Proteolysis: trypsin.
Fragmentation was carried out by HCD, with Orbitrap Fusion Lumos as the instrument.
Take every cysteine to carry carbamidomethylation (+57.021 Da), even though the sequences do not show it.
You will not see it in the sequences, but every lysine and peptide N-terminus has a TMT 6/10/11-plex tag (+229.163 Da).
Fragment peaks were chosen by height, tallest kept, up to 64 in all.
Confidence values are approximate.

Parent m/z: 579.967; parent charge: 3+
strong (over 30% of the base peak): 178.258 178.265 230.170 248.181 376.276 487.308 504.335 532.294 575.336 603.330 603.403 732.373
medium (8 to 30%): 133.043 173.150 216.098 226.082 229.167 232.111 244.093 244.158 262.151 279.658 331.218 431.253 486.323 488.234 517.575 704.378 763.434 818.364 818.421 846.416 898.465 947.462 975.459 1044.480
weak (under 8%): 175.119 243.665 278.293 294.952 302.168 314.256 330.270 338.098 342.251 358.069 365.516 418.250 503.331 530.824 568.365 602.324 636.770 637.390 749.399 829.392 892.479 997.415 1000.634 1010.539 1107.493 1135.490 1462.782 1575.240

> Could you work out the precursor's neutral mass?
Result 1736.879 Da; calc: (m/z − 1.00728) × 3.

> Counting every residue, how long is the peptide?
It has 11 residues.

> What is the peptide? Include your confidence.
TSNAENECVQK
Posterior probability: 99%

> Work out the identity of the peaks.
376.28 y1, 504.34 y2, 603.40 y3, 763.43 y4, 892.48 y5, 331.22 b1, 418.25 b2, 532.29 b3, 603.33 b4, 732.37 b5, 846.42 b6, 975.46 b7, 1135.49 b8, 486.32 y2-H2O, 487.31 y2-NH3, 244.16 y2-NH3 2+, 829.39 b6-NH3, 575.34 a4, 704.38 a5, 818.42 a6, 947.46 a7, 1107.49 a8, 216.10 EN-CO internal, 226.08 EN-H2O internal, 244.09 EN internal, 133.04 imm C(cam), 230.17 intact tag